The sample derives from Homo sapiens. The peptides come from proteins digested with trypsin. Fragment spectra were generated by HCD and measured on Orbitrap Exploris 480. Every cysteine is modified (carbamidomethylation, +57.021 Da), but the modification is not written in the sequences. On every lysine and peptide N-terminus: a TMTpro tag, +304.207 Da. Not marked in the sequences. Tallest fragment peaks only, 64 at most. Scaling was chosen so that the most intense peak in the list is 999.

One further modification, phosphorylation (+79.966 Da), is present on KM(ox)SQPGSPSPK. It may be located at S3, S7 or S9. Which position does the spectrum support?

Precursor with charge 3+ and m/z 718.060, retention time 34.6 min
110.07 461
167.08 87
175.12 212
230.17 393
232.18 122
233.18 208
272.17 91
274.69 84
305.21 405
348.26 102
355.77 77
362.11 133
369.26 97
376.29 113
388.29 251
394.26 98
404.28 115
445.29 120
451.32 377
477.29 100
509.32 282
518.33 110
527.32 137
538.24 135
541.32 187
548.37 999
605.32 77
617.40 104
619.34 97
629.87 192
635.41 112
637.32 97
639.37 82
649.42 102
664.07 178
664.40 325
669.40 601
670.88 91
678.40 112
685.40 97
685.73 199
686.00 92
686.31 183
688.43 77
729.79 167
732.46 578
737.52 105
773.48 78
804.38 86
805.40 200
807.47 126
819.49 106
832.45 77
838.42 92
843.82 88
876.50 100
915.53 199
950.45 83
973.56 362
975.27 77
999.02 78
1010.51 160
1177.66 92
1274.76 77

The ion evidence from y5 at 819.49, y6 at 876.50 and y7 at 973.56 matches a modified S3 and not a modification on S7. S3 fits y3 at 635.41, y4 at 732.46 and y7 at 973.56; the alternative, S9, fails to. Localized to S3: KM(ox)S(ph)QPGSPSPK.

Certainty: 99%
Assignments: 274.69 (y2++), 305.21 (tag ion), 369.26 (b1++), 451.32 (y1), 477.29 (b3-H3PO4++), 541.32 (b4-H3PO4++), 548.37 (y2), 617.40 (y3-H2O), 635.41 (y3), 685.40 (prec-H3PO4+++), 685.73 (prec-H3PO4+++ isotope), 732.46 (y4), 737.52 (b1), 819.49 (y5), 876.50 (y6), 973.56 (y7)